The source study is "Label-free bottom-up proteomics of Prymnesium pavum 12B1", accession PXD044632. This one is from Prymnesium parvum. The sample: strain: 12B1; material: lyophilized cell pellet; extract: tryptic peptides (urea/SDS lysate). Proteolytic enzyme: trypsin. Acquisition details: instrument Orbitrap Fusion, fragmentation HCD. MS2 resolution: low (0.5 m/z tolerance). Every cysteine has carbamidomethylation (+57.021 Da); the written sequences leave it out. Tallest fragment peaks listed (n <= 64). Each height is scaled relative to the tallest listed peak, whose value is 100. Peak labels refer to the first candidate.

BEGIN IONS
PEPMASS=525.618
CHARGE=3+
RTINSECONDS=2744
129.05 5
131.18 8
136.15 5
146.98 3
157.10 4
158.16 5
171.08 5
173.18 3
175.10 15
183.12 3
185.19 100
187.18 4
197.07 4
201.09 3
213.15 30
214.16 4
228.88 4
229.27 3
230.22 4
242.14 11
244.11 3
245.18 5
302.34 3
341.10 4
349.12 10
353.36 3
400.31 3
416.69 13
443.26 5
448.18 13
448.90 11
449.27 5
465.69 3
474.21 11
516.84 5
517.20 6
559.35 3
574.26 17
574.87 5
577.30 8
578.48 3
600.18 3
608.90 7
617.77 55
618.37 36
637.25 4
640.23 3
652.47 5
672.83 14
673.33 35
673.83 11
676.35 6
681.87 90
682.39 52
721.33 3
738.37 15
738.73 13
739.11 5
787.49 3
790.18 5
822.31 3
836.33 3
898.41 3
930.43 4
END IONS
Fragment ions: y1 at 175.10, y3 at 349.12, y4 at 448.18, y5 at 577.30, y6 at 676.35, y7++ at 416.69, y8++ at 474.21, y10++ at 574.26, y11++ at 617.77, y12++ at 681.87, y13++ at 738.37, b2 at 213.15, y1-H2O at 157.10, y2-H2O at 244.11, y5-H2O at 559.35, y12-H2O++ at 672.83, a2 at 185.19, y5 isotope at 578.48
Putative peptide: VLQSTVDRVEVSSR (confident, 99%)
Modified residues: none; Formula: C65H115N21O24; Matched intensity: 55%; Taxon: Prymnesium parvum; Order taken from the database: T5-V6